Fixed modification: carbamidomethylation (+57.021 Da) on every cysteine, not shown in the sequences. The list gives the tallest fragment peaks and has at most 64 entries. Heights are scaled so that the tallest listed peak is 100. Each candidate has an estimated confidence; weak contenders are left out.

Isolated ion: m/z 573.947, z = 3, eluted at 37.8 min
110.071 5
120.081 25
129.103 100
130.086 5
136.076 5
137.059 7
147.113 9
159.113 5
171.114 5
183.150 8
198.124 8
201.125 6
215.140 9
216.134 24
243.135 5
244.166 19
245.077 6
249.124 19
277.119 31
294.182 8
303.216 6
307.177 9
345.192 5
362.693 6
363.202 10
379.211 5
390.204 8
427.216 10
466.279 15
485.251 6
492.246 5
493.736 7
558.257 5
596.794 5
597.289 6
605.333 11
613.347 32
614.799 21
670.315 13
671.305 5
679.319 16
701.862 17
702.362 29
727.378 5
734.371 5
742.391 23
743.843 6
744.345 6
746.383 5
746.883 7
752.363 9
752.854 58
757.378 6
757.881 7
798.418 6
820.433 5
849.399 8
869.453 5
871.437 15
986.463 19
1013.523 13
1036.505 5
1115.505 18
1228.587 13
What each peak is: 147.11 y1, 303.22 y2, 466.28 y3, 613.35 y4, 307.18 y4++, 742.39 y5, 871.44 y6, 986.46 y7, 493.74 y7++, 1115.51 y8, 558.26 y8++, 1228.59 y9, 614.80 y9++, 679.32 y10++, 752.85 y11++, 216.13 b2, 363.20 b3, 492.25 b4, 605.33 b5, 734.37 b6, 849.40 b7, 129.10 y1-H2O, 130.09 y1-NH3, 362.69 y5-H2O++, 427.22 y6-H2O++, 670.32 y10-H2O++, 743.84 y11-H2O++, 744.35 y11-NH3++, 198.12 b2-H2O, 345.19 b3-H2O, 215.14 int(EL-CO), 243.14 int(EL), 245.08 int(EN(+0.98)), 249.12 int(FE-CO), 277.12 int(FE), 390.20 int(FEL), 120.08 F immonium, 136.08 Y immonium
Proposed sequence: SKFELEN(+0.98)EEFYRK 99%
Mods: deamidation on N7; Calculated mass: 1718.8152 Da; Backbone bonds with an ion: 11 of 12; Protein match: Carbohydrate sulfotransferase 12 (CHST12, Q9NRB3); Location: 257-269; Species: Homo sapiens; Stretches of unproven order: S1-K2

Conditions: The specimen is from Homo sapiens. Enzyme: trypsin. Fragmentation: HCD.